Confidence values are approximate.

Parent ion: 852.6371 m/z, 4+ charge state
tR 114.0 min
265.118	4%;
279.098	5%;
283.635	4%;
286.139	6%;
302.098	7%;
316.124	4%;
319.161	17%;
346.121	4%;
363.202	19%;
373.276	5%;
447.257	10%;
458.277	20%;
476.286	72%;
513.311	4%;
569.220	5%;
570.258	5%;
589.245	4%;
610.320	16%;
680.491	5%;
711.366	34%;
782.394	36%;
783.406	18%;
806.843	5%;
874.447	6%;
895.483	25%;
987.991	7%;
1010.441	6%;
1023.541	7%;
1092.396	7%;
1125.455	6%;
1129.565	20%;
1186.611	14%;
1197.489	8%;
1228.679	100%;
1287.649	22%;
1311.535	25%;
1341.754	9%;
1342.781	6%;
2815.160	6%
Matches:
  NPYATHYYDEGLETESSYTYQLATYKGDK (90%)
Mods: none
Formula: C153H215N35O54
Precursor mass error: +1.2 ppm
Matched intensity: 39%
Bonds covered: 12 of 28
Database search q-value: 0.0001
Observed mass: 3406.519 Da
Identified fragments:
y3 +GDK	319.16
y4 +K	447.26
y5 +Y	610.32
y6 +T	711.37
y7 +A	782.39
y8 +L	895.48
y9 +Q	1023.54
y10 +Y	1186.61
y11 +T	1287.65
b8	1010.44
b9 +D	1125.46
b11 +EG	1311.54
int. DEG	302.10
Likely interfering peptide: SFKLPQVSEESVLLK/2 at m/z 852.48, with b3 363.20, b4 476.29, y11 1228.68, y12 1341.75

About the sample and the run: Experimental condition: organism: Helicobacter pylori. Digestion enzyme: trypsin.